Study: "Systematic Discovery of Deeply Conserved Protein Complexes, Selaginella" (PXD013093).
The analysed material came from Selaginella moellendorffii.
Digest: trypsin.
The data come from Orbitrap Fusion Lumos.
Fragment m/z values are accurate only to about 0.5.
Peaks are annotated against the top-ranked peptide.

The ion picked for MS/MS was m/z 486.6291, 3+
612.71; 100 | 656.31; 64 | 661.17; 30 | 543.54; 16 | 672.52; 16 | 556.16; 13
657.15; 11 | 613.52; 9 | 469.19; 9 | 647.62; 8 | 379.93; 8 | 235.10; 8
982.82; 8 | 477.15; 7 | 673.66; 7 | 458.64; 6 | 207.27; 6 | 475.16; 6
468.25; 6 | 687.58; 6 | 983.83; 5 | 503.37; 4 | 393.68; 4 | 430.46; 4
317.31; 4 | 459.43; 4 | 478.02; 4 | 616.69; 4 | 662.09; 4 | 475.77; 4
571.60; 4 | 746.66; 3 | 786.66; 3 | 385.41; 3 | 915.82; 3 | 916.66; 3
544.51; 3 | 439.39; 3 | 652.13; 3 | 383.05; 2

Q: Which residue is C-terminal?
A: Lysine, symbol K.

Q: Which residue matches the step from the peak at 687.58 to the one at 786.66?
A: The interval measures 99.08 and matches valine (V), residue mass 99.07.

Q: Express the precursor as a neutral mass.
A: A neutral mass of 1456.865 Da follows from (m/z − 1.00728) × 3.

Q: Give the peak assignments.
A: y3 +GLK 317.31, y4 +L 430.46, y5 +I 543.54, y6 +E 672.52, y9 +PNV 982.82, y10++ +K 556.16, y11++ +I 612.71, y12++ +S 656.31, b2 +FS 235.10, b6 687.58, b7 +V 786.66, b10++ +EIL 571.60, a2 207.27, b12-H2O++ or y12-NH3++ 647.62, y5 M+1 544.51, y6 M+1 673.66, y9 M+1 983.83

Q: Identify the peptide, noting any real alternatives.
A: {"FSIKPNVEILGLK": 0.99}

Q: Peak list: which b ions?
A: b2, b6, b7 and b10.

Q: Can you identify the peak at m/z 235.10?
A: Ion: b2. m/z: 235.10. Corresponds to the first 2 residues (FS), charge 1+.